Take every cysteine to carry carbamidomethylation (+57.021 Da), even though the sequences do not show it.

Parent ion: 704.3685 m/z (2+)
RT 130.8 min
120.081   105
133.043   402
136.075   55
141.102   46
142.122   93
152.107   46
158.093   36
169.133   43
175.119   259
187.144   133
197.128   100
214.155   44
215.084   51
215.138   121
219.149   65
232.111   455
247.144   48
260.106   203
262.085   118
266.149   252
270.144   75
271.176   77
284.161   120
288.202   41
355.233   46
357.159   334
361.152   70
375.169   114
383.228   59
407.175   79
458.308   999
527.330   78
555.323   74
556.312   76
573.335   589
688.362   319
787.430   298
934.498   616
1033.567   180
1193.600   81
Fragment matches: 175.119 (y1) | 288.202 (y2) | 458.308 (y4) | 573.335 (y5) | 688.362 (y6) | 787.430 (y7) | 934.498 (y8) | 1033.567 (y9) | 1193.600 (y10) | 215.138 (b2) | 375.169 (b3) | 158.093 (y1-NH3) | 271.176 (y2-NH3) | 556.312 (y5-NH3) | 197.128 (b2-H2O) | 357.159 (b3-H2O) | 187.144 (a2) | 219.149 (int VF-CO) | 232.111 (int CV-CO) | 247.144 (int VF) | 260.106 (int CV) | 262.085 (int TC) | 361.152 (int TCV) | 407.175 (int CVF) | 120.081 (immonium F) | 133.043 (immonium C(cam))
Sequence: LTCVFVDN(deam)GLLR
Posterior probability: 0.99
Chemical formula: C62H102N16O19S | Error: -0.2 ppm | Bond coverage: 9 of 11 | Species: Proteus mirabilis | Precursor neutral mass: 1406.722 Da

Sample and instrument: Organisms in this study: Candida albicans and Proteus mirabilis HI4320. Recorded for this sample: strain: HI4320; medium: KBM cell culture medium; treatment: none (unconditioned medium); time: 5 h. The protein sample was treated with trypsin for digestion. Instrument = Q Exactive HF.